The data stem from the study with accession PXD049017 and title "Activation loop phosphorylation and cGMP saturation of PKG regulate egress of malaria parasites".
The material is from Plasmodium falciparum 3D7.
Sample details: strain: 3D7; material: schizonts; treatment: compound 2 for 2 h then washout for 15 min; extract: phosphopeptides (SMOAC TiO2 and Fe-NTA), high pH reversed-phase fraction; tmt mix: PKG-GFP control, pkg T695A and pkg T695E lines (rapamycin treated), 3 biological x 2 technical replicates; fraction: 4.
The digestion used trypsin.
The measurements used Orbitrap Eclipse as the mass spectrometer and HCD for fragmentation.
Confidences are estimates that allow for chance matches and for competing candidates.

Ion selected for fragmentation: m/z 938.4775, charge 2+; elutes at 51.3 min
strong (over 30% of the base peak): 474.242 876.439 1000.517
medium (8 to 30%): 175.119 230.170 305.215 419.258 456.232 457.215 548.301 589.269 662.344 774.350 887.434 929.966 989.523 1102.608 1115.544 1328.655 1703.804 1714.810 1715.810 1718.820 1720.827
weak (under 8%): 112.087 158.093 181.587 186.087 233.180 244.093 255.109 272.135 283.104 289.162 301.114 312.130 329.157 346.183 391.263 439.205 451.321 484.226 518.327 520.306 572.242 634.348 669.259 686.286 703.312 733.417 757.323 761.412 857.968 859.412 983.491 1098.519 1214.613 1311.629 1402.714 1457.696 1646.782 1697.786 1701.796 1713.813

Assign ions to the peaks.
112.087 = Imm-R-17 | 158.093 = y1-17 | 175.119 = y1 | 186.087 = internal AN | 244.093 = internal EN | 272.135 = y2-17 | 289.162 = y2 | 301.114 = internal AND | 305.215 = intact tag | 329.157 = y3-17 | 346.183 = y3 | 391.263 = a1 | 419.258 = b1 | 456.232 = y4-18 | 457.215 = y4-17 | 474.242 = y4 | 520.306 = a2 | 548.301 = b2 | 572.242 = y5-17 | 589.269 = y5 | 634.348 = a3 | 662.344 = b3 | 686.286 = y6-17 | 703.312 = y6 | 733.417 = a4 | 757.323 = y7-17 | 761.412 = b4 | 774.350 = y7 | 859.412 = b5-17 | 876.439 = b5 | 887.434 = y8 | 929.966 = parent-17^2 | 983.491 = y9-17 | 989.523 = b6 | 1000.517 = y9 | 1098.519 = y10-17 | 1102.608 = b7 | 1115.544 = y10 | 1214.613 = y11 | 1311.629 = y12-17 | 1328.655 = y12 | 1402.714 = b10 | 1457.696 = y13

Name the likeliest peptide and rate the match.
1) [TMTpro]-NENVDIIANDQGNR: firm, 99%